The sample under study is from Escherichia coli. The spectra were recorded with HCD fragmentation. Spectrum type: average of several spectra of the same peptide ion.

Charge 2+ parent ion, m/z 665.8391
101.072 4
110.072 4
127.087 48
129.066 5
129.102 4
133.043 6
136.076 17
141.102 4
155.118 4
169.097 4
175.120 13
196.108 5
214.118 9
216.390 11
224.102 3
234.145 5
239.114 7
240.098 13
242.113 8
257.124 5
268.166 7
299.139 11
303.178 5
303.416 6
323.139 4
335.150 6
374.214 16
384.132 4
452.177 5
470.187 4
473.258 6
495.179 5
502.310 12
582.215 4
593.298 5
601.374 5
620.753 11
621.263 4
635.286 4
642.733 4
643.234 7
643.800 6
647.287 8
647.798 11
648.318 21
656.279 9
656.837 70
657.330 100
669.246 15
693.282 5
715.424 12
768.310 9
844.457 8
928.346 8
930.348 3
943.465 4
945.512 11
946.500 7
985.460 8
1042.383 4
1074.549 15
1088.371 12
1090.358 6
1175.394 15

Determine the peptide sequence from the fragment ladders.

The precursor has m/z 665.8391 and charge 2+, which gives a neutral mass of 1329.664 Da.

y series, read from the C-terminus, beginning at water plus a proton (19.018):
y1 175.120: +156.102 = R
y2 303.178: +128.058 = Q
y3 374.214: +71.036 = A
y4 502.310: +128.096 = K
y5 601.374: +99.064 = V
y6 715.424: +114.050 = N
y7 844.457: +129.033 = E
y8 945.512: +101.055 = T
y9 1074.549: +129.037 = E
MH+ exceeds the last y ion by 256.12, corresponding to perhaps Q + Q

Partial sequence: [256.12]ETENVKAQR.

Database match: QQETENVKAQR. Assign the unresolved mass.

Gap 256.12 -> QQ (256.117)
Its calculated mass is 1329.664 Da, and the precursor gives 1329.664.

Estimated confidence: secure, 99%
Peaks accounted for: 101.072 a(1)+, 175.120 y(1)+, 214.118 NV internal, 239.114 b(2)-H2O+, 240.098 b(2)-NH3+, 257.124 b(2)+, 303.178 y(2)+, 374.214 y(3)+, 470.187 b(4)-NH3+, 473.258 y(8)++, 502.310 y(4)+, 593.298 y(10)-NH3++, 601.374 y(5)+, 656.837 p-H2O++, 657.330 p-NH3++, 715.424 y(6)+, 844.457 y(7)+, 945.512 y(8)+, 946.500 y(8)+ isotope, 1074.549 y(9)+